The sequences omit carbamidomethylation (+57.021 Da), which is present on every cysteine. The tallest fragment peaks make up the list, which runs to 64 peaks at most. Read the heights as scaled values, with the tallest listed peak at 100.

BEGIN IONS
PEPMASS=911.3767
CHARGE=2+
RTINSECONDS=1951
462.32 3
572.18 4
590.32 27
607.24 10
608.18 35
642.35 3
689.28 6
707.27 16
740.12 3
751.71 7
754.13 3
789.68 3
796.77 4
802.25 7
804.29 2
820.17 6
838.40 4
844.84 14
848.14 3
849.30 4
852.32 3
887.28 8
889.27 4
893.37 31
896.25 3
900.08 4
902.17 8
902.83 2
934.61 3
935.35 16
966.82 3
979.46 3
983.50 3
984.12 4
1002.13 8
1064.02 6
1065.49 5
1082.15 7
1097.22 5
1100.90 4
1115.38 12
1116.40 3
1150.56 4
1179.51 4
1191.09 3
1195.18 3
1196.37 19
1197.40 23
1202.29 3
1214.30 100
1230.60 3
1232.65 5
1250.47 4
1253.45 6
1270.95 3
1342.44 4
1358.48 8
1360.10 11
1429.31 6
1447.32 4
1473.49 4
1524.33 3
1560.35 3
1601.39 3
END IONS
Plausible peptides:
* NM[+15.9949]LSYDFDLVGSDQSD | confident, 99%
PTMs: oxidation on M2
Molecular formula: C76H112N18O32S
Monoisotopic mass: 1820.7411 Da
Precursor mass error: -1.2 ppm
Bonds covered: 8 of 15
Specificity: one end was not made by the enzyme
Stretches of unproven order: N1-Y5, G11-S12, Q14-D16
Fragment annotation: 608.18 is y6; 707.27 is y7; 820.17 is y8; 935.35 is y9; 1197.40 is y11; 740.12 is b6; 887.28 is b7; 1115.38 is b9; 1214.30 is b10; 1358.48 is b12; 1473.49 is b13; 689.28 is y7-H2O; 802.25 is y8-H2O; 1179.51 is y11-H2O; 1342.44 is y12-H2O; 607.24 is b5-H2O; 1097.22 is b9-H2O; 1196.37 is b10-H2O; 1253.45 is b11-H2O; 590.32 is y11-H2O^2+ or y6-H2O; 1116.40 is b9 isotope

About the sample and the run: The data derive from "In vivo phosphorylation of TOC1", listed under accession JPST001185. organism=Arabidopsis thaliana. Recorded for this sample: material: leaf; extract: anti-Myc immunoprecipitate, SDS-PAGE gel band. enzyme=trypsin. MS/MS on LTQ Orbitrap, fragmentation by CID. The fragment scans are low resolution (about ±0.5 m/z).